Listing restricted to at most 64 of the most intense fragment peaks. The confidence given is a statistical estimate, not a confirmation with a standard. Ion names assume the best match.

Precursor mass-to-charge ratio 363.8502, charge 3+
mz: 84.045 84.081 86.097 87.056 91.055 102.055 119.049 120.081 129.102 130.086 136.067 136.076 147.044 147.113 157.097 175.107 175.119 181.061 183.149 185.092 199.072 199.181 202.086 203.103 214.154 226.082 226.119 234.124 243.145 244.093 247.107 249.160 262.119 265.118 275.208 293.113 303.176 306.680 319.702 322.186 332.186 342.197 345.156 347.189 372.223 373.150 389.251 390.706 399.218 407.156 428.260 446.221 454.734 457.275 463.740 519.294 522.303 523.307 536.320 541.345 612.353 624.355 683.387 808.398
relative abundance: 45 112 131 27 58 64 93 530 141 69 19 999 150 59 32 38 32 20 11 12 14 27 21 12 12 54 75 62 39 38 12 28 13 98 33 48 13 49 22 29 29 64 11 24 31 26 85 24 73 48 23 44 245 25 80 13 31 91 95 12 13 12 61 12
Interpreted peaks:
m/z 147.113: y1
m/z 275.208: y2
m/z 389.251: y3
m/z 536.320: y4
m/z 683.387: y5
m/z 342.197: y5(2+)
m/z 399.218: y6(2+)
m/z 463.740: y7(2+)
m/z 293.113: b2
m/z 407.156: b3
m/z 129.102: y1-H2O
m/z 130.086: y1-NH3
m/z 372.223: y3-NH3
m/z 519.294: y4-NH3
m/z 390.706: y6-NH3(2+)
m/z 454.734: y7-H2O(2+)
m/z 265.118: a2
m/z 226.082: EN-H2O internal
m/z 234.124: NF-CO internal
m/z 243.145: NK internal
m/z 244.093: EN internal
m/z 262.119: NF internal
m/z 84.045: imm E-H2O
m/z 84.081: imm K-NH3
m/z 87.056: imm N
m/z 102.055: imm E
m/z 120.081: imm F
m/z 136.076: imm Y
Best match: YENFFNKK (very high)
Precursor mass error: -0.3 ppm
Matched intensity: 72%
Backbone bonds with an ion: 7 of 7
Protein match: Cytochrome c oxidase subunit 5A, mitochondrial (PSYICH_LOCUS12015, A0A9P0GJI6)
Protein positions: 46-53
Taxon: Psylliodes chrysocephalus

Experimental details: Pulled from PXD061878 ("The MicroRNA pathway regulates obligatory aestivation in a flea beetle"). Source organism: Psylliodes chrysocephalus. Experimental condition: material: whole body, adult females (pool of 4). Protein digestion was performed with trypsin. Mass spectrometer Q Exactive, fragmentation HCD.